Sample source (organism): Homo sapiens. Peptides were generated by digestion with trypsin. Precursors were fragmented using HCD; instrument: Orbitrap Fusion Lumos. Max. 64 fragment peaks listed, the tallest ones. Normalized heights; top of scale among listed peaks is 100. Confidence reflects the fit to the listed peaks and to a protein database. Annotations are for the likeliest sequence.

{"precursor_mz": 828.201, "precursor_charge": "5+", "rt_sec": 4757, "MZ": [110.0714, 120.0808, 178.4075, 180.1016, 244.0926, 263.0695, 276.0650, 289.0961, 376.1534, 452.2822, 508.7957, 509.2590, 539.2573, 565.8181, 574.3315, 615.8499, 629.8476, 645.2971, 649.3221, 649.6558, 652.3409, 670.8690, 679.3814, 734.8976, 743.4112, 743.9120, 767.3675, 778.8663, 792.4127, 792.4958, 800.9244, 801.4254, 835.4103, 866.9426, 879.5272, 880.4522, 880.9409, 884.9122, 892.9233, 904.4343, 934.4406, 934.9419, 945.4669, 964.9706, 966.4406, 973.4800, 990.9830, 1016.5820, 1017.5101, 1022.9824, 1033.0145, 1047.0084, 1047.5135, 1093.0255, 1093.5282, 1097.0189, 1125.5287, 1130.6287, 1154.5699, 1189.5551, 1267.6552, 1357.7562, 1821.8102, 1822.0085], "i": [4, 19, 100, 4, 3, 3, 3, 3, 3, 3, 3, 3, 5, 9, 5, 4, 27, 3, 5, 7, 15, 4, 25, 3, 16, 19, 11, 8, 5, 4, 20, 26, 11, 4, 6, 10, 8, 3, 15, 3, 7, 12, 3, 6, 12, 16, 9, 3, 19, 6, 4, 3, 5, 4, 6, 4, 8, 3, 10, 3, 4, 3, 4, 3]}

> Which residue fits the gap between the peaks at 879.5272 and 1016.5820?
They sit 137.0548 apart, and that matches histidine (H) (residue mass 137.0589).

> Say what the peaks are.
539.26 = y4 | 652.34 = y5 | 767.37 = y6 | 880.45 = y7 | 1017.51 = y8 | 509.26 = y8^2+ | 1154.57 = y9 | 1267.66 = y10 | 778.87 = y12^2+ | 835.41 = y13^2+ | 892.92 = y14^2+ | 966.44 = y15^2+ | 1022.98 = y16^2+ | 452.28 = b1 | 792.50 = b4 | 879.53 = b5 | 1016.58 = b6 | 508.80 = b6^2+ | 1130.63 = b7 | 565.82 = b7^2+ | 629.85 = b8^2+ | 1357.76 = b9 | 679.38 = b9^2+ | 743.41 = b10^2+ | 800.92 = b11^2+ | 880.94 = b12^2+ | 973.48 = b14^2+ | 1047.01 = b15^2+ | 934.44 = y15-CH4SO^2+ | 990.98 = y16-CH4SO^2+ | 670.87 = b9-NH3^2+ | 734.90 = b10-NH3^2+ | 792.41 = b11-NH3^2+ | 964.97 = b14-NH3^2+ | 244.09 = int. QD | 263.07 = int. M[+15.9949]D | 276.07 = int. DC[+57.0215] | 289.10 = int. C[+57.0215]Q | 376.15 = int. LM[+15.9949]D | 110.07 = imm. H | 120.08 = imm. F | 743.91 = b10^2+ M+1 | 801.43 = b11^2+ M+1 | 934.94 = y15-CH4SO^2+ M+1 | 1047.51 = b15^2+ M+1

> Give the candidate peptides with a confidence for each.
[+304.2071]-FLNLSHNQVQDC[+57.0215]QGFLM[+15.9949]DLC[+57.0215]ELHHLDISYNR (99%)

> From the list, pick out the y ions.
y4, y5, y6, y7, y8, y9, y10, y12, y13, y14, y15 and y16.

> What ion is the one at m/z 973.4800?
The signal at m/z 973.4800 corresponds to b14^2+, namely the first 14 residues (FLNLSHNQVQDCQG), charge 2+.

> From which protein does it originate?
Serine/threonine-protein kinase 11-interacting protein (STK11IP, Q8N1F8), residues 190 to 220.

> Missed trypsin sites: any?
There are none.